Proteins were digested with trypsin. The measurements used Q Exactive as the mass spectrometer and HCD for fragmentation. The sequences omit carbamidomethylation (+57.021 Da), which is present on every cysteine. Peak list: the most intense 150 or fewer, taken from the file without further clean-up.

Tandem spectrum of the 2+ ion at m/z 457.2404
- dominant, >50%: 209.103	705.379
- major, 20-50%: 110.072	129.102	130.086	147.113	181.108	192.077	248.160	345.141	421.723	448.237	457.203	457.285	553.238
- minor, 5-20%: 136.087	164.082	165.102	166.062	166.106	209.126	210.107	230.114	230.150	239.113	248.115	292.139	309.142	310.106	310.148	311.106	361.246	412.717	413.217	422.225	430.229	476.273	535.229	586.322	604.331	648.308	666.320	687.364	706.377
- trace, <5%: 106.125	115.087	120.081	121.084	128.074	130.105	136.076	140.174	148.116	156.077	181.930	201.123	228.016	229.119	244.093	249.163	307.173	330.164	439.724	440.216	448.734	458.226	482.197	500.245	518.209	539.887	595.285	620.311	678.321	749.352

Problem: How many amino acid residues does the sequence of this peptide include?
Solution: Length: 8 residues.

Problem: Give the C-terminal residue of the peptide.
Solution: Lysine (K).

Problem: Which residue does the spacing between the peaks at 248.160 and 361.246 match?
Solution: A difference of 113.086 is observed; it matches leucine or isoleucine (L/I), residue mass 113.084.

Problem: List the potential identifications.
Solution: AHTQDITK
Posterior probability: 0.99
Runners-up: none close

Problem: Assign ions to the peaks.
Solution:
209.103: b2
705.379: y6
129.102: y1-H2O
110.072: imm(H)
147.113: y1
248.160: y2
130.086: y1-NH3
181.108: a2
345.141: int. TQD
421.723: y7^2
448.237: prec-H2O^2
553.238: b5
412.717: y7-H2O^2
310.148: b3
535.229: b5-H2O
361.246: y3
230.150: y2-H2O
706.377: y6+i
476.273: y4
648.308: b6-H2O
413.217: y7-H2O^2+i
604.331: y5
230.114: int. TQ
239.113: int. HT
292.139: b3-H2O
687.364: y6-H2O
666.320: b6
422.225: y7^2+i
586.322: y5-H2O
210.107: b2+i
244.093: int. QD
749.352: b7-H2O
458.226: int. TQDI
482.197: int. HTQD
229.119: int. DI
148.116: y1+i
201.123: int. DI-CO
448.734: prec-H2O^2+i
249.163: y2+i
130.105: y1-H2O+i
330.164: int. DIT